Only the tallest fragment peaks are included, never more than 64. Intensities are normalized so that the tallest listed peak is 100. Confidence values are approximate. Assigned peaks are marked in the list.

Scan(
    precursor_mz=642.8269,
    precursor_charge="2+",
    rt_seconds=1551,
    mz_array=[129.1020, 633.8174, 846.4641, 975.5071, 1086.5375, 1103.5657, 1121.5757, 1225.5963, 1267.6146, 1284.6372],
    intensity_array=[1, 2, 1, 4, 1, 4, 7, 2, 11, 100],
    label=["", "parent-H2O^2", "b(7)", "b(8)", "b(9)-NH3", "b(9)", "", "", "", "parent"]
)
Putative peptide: RPRGELHEQY [0.90]
Monoisotopic mass: 1283.6371 Da
Share of listed intensity explained: 84%
Backbone bonds with an ion: 3 of 9
Protein: Dedicator of cytokinesis protein 8 (DOCK8, Q8NF50)
Precursor neutral mass: 1283.639 Da

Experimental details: Sample conditions: organism: Homo sapiens infected with Mycobacterium bovis BCG; strain: THP-1; material: macrophage-like cells (PMA-differentiated); treatment: infection with BCG-GFP; extract: HLA class I-bound peptides (W6/32 immunoprecipitation); fraction: pooled odd HPLC fractions. These peptides were analyzed without prior protease digestion. MS instrument: Orbitrap Fusion Lumos.